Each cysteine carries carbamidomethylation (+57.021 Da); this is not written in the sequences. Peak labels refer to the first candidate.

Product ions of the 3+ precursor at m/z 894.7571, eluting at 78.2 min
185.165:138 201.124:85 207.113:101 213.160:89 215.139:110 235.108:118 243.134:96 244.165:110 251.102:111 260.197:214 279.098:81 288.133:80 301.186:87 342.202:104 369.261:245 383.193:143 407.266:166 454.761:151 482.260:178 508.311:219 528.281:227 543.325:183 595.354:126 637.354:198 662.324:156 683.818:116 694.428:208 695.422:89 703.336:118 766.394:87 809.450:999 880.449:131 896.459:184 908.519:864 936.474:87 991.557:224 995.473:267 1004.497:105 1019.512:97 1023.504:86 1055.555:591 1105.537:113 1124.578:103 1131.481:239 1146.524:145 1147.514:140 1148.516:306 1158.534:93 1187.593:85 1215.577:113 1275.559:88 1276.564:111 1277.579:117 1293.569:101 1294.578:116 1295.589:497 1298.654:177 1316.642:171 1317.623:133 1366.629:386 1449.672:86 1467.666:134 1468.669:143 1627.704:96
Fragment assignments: y2 +LK 260.20; y3 +F 407.27; y4 +T 508.31; y5 +E 637.35; y6 +E 766.39; y7 +N 880.45; y8 +D 995.47; y9 +H[Oxidation] 1148.52; y10 +F 1295.59; y11 +A 1366.63; y11^2+ 683.82; y12 +T 1467.67; y13 +C 1627.70; b2 +LV 213.16; b3 +R 369.26; b5 +PE 595.35; b6 +V 694.43; b7 +D 809.45; b8 +V 908.52; b8^2+ 454.76; b9 +M[Oxidation] 1055.56; b9^2+ 528.28; b10 +C 1215.58; b11 +T 1316.64; y9-NH3 1131.48; y10-H2O 1277.58; y12-H2O 1449.67; y21-NH3^2+ 1276.56; b9-CH4SO 991.56; a2 185.17; a10 1187.59; y12 iso1 1468.67
Best match: LVRPEVDVM[Oxidation]CTAFH[Oxidation]DNEETFLK
Certainty: moderate, 75%

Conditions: Species: Homo sapiens. Sample conditions: material: wound fluid; clinical group: fingertip amputation wound; treatment: silicone finger cap. Digest: trypsin. MS/MS acquired on Q Exactive HF.